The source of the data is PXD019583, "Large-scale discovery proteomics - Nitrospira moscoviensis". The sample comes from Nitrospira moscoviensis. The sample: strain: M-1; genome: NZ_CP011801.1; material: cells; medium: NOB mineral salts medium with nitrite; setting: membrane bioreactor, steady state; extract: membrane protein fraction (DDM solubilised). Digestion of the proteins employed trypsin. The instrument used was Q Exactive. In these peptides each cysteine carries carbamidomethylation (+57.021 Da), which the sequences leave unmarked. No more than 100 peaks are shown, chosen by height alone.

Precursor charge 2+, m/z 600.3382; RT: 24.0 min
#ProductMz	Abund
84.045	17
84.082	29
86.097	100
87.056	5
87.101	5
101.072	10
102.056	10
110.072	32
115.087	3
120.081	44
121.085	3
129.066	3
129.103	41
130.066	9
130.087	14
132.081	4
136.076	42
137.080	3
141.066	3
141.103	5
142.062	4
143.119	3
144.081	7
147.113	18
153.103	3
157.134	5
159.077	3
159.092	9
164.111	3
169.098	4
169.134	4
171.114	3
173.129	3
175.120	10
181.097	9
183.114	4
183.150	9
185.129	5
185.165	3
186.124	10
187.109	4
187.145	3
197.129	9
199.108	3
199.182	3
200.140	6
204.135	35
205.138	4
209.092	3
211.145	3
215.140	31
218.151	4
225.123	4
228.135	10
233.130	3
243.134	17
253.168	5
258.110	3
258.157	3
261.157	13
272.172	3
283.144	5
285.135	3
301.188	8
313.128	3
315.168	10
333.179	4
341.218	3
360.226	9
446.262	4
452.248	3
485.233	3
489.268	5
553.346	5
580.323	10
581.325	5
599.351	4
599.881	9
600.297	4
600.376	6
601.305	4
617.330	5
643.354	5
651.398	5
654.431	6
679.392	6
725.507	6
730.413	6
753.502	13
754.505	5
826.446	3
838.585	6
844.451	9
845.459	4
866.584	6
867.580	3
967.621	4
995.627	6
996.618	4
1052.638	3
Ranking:
1. ELINLQEVGGK | 99%
Modified residues: none
Monoisotopic mass: 1198.6558 Da
Error: +5.1 ppm
Intensity explained: 48%
Cleavages seen: 9 of 10
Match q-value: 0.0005
Observed mass: 1198.662 Da
Stretches of unproven order: E1-L2
Matched peaks:
84.045 → Imm-E-18
84.082 → Imm-K-17
86.097 → Imm-L/I
87.056 → Imm-N
87.101 → Imm-L/I+i
101.072 → Imm-Q
102.056 → a1
129.103 → y1-18
130.087 → y1-17
147.113 → y1
186.124 → y2-18
187.109 → y2-17
204.135 → y2
205.138 → y2+i
215.140 → a2
225.123 → b2-18
243.134 → b2
261.157 → y3
341.218 → LIN internal
360.226 → y4
452.248 → b4-18
485.233 → NLQE internal
489.268 → y5
617.330 → y6
730.413 → y7
826.446 → y8-18
844.451 → y8
845.459 → y8+i
Apparently also in the isolation window: IRITIGVLEGK (2+, m/z 599.88): y3 333.179, y4 446.262, b6 654.431, b7 753.502, b8 866.584, b9 995.627